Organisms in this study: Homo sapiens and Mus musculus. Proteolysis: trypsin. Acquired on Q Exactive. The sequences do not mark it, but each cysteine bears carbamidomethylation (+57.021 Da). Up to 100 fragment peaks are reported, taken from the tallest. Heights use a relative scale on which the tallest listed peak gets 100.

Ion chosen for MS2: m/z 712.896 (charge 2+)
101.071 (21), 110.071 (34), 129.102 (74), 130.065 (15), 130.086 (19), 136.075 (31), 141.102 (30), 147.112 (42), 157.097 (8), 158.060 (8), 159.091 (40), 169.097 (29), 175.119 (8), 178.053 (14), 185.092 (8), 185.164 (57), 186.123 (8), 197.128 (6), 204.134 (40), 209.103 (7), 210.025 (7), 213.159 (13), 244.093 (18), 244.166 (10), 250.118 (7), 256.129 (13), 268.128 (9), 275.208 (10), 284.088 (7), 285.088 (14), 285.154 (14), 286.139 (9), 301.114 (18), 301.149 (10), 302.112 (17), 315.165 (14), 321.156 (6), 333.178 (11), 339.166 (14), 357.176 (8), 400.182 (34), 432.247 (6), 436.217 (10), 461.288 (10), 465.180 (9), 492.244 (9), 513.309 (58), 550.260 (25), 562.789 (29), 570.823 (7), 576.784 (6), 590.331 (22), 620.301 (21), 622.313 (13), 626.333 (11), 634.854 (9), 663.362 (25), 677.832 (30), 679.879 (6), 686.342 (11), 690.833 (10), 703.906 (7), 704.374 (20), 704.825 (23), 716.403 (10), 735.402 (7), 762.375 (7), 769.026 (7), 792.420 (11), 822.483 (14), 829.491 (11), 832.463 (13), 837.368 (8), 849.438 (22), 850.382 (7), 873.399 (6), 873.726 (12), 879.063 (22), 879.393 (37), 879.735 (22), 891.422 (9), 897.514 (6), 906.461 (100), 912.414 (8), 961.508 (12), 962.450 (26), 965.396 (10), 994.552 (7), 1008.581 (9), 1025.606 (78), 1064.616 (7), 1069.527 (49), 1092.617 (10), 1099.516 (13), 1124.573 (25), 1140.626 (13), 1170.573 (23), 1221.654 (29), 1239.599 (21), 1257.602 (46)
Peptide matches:
- VGQDPVLRQVEGK 99%
Molecular formula: C61H105N19O20
Bonds covered: 10 of 12
Species: Homo sapiens
Observed mass: 1423.777 Da
Order taken from the database: P5-V6, R8-Q9
Identified fragments:
| m/z | ion |
|---|---|
| 1025.606 | y9 |
| 129.102 | a2 |
| 513.309 | y9(2+) |
| 147.112 | y1 |
| 204.134 | y2 |
| 400.182 | b4 |
| 1221.654 | b11 |
| 663.362 | y12(2+) |
| 101.071 | imm. Q |
| 704.374 | precursor-17(2+) |
| 130.086 | y1-17 |
| 301.114 | internal-GQD |
| 339.166 | internal-QVE-18 |
| 315.165 | y3-18 |
| 285.154 | b3 |
| 1140.626 | y10 |
| 333.178 | y3 |
| 829.491 | y7 |
| 626.333 | y11-17(2+) |
| 1092.617 | b10 |
| 716.403 | y6 |
| 634.854 | y11(2+) |
| 286.139 | internal-VEG |
| 1008.581 | y9-17 |
| 268.128 | b3-17 |
| 186.123 | y2-18 |
| 157.097 | b2 |
| 357.176 | internal-QVE |
| 1064.616 | a10 |
| 570.823 | y10(2+) |
| 432.247 | y4 |
Looks chimeric with: WDYEKNEWKK (2+), giving y2 275.208, b2 302.112, y3 461.288, y4 590.331, y6 832.463, y7 961.508, b7 965.396, y8 1124.573, y9 1239.599